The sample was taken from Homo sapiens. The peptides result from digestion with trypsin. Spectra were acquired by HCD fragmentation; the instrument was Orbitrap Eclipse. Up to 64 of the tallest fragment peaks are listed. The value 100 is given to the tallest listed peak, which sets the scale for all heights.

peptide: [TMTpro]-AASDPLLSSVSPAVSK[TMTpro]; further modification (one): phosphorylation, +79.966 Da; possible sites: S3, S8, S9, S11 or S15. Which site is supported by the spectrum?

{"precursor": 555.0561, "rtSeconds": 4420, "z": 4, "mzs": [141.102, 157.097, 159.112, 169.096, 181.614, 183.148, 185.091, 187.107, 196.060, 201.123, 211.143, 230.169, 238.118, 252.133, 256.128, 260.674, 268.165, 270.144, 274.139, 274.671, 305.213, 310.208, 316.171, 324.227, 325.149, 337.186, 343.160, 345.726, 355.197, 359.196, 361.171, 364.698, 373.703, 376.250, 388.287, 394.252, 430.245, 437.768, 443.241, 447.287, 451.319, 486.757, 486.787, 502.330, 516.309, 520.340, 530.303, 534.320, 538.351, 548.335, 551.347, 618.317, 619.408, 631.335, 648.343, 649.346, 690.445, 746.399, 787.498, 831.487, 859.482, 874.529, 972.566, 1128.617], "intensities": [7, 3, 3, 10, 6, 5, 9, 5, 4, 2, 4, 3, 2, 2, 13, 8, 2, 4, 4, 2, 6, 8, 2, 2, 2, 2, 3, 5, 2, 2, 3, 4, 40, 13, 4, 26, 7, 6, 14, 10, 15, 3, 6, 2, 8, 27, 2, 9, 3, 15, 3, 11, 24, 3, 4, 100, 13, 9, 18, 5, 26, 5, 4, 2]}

The peptide is [TMTpro]-AASDPLLSSVSPAVS[Phospho]K[TMTpro]; the site is S15. For y3++ at 359.196, y5++ at 443.241 and y2+ at 618.317, S15 gives a match and placement on S11 gives none. Take y5++ at 443.241, y6++ at 486.757 and y2+ at 618.317: this evidence fits S15 and not S9. S15 accounts for y5++ at 443.241, y6++ at 486.757 and y2+ at 618.317, which S8 cannot do.

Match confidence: 99%
Peak annotations: 649.346 -> b4+ | 520.340 -> y2-H3PO4+ | 859.482 -> b6+ | 394.252 -> y5-H3PO4++ | 619.408 -> y3-H3PO4+ | 787.498 -> y5-H3PO4+ | 451.319 -> y1+ | 443.241 -> y5++ | 376.250 -> b1+ | 690.445 -> y4-H3PO4+ | 256.128 -> internal-SPA | 618.317 -> y2+ | 169.096 -> internal-PA | 447.287 -> b2+ | 746.399 -> b5+ | 185.091 -> internal-SP | 534.320 -> b3+ | 260.674 -> y2-H3PO4++ | 310.208 -> y3-H3PO4++ | 516.309 -> b3-H2O+ | 141.102 -> internal-PA-CO | 437.768 -> y6-H3PO4++ | 305.213 -> whole tag | 345.726 -> y4-H3PO4++ | 874.529 -> y6-H3PO4+ | 183.148 -> internal-PL-CO | 187.107 -> internal-SV | 831.487 -> a6+ | 274.139 -> internal-SSV | 972.566 -> b7+ | 211.143 -> internal-PL | 631.335 -> b4-H2O+ | 486.757 -> y6++ | 361.171 -> internal-SSVS | 159.112 -> internal-SV-CO | 157.097 -> internal-SP-CO | 238.118 -> internal-SPA-H2O | 355.197 -> internal-VSPA | 201.123 -> internal-LS | 268.165 -> internal-PAV | 324.227 -> internal-PLL | 359.196 -> y3++ | 1128.617 -> b9-H2O+